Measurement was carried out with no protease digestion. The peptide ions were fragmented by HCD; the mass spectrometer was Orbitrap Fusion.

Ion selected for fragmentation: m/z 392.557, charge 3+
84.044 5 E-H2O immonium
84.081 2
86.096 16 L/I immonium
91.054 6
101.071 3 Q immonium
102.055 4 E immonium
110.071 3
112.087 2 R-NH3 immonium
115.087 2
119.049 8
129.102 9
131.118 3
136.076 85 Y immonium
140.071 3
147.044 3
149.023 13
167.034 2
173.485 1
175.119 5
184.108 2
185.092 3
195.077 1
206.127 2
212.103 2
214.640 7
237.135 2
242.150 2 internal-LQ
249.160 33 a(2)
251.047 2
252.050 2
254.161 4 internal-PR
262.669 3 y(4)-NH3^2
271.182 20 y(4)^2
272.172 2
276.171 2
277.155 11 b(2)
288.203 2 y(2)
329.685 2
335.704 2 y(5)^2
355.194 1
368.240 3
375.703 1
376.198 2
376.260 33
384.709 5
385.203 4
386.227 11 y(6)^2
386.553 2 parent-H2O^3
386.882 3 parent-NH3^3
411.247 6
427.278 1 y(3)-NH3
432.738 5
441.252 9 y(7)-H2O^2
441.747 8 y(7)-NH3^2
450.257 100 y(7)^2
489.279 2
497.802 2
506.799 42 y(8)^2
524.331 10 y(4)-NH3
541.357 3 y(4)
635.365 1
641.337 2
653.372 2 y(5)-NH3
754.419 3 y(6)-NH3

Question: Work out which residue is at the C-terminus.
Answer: L/I (leucine or isoleucine).

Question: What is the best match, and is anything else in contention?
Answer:
* YLQTEPRRI [0.99]

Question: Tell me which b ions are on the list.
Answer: b2.

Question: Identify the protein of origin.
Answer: Krueppel-like factor 7 (KLF7, O75840), residues 42 to 50.